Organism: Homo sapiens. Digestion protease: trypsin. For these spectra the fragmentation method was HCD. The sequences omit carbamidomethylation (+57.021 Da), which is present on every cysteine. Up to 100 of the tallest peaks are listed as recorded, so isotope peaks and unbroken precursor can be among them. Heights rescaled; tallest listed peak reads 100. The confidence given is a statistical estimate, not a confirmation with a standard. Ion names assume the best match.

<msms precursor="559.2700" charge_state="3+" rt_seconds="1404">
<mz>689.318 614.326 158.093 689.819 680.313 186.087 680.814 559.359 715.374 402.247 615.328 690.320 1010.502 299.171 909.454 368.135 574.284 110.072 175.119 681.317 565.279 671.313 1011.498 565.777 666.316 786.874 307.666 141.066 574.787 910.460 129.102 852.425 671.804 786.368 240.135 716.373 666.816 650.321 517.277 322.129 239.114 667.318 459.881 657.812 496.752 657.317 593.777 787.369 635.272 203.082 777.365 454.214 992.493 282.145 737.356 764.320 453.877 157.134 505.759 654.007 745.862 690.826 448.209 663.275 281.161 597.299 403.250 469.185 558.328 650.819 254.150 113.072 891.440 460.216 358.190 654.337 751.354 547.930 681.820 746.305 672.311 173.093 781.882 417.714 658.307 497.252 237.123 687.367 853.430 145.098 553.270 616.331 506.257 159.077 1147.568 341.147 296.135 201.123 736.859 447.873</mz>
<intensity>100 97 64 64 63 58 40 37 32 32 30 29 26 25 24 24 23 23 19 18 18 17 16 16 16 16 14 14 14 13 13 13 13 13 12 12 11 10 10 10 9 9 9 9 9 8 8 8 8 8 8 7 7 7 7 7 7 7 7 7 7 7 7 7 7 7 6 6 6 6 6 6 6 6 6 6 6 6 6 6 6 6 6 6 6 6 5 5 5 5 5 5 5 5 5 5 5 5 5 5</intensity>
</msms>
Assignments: 175.119 is y1, 402.247 is y3, 517.277 is y4, 614.326 is y5, 307.666 is y5 2+, 715.374 is y6, 358.190 is y6 2+, 852.425 is y7, 909.454 is y8, 1010.502 is y9, 505.759 is y9 2+, 1147.568 is y10, 574.284 is y10 2+, 158.093 is y1-NH3, 597.299 is y5-NH3, 417.714 is y7-H2O 2+, 891.440 is y8-H2O, 992.493 is y9-H2O, 496.752 is y9-H2O 2+, 565.279 is y10-H2O 2+, 553.270 is p-H2O 3+, 296.135 is int. HTG, 341.147 is int. PDQ, 110.072 is imm(H), 403.250 is y3 isotope, 497.252 is y9-H2O 2+ isotope, 506.257 is y9 2+ isotope, 565.777 is y10-H2O 2+ isotope, 574.787 is y10 2+ isotope, 615.328 is y5 isotope, 616.331 is y5 2nd isotope, 716.373 is y6 isotope, 853.430 is y7 isotope, 910.460 is y8 isotope, 1011.498 is y9 isotope
Putative IDs:
  (+43.01)-N(+0.98)ALWHTGHTPDQVR (98%)
Calculated mass: 1674.7863 Da; Mass error: +1.1 ppm; Matched intensity: 40%; Bonds covered: 9 of 13; Protein match: Thrombospondin-3 (THBS3, P49746); Location: 847-860; Neutral mass: 1674.788 Da; Order taken from the database: N1-W4, Q12-V13